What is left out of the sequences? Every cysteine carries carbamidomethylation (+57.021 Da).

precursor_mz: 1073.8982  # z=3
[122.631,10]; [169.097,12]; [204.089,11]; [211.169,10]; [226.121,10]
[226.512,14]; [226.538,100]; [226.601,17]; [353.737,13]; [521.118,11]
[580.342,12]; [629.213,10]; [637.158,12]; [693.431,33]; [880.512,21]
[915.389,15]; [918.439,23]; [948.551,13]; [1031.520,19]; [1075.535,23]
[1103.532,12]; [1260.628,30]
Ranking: {"LPQLQIPGTPSAGPYSPAALSAALSAQNNATGR": 0.60}
Peak annotations:
m/z 580.342: b5
m/z 693.431: b6
m/z 918.439: y9
m/z 948.551: b9
m/z 1031.520: y10
m/z 1260.628: y13

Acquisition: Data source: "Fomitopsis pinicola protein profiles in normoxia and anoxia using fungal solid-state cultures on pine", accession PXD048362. Sample: Fomitopsis pinicola. Enzyme: trypsin. Data acquired on Orbitrap Exploris 480.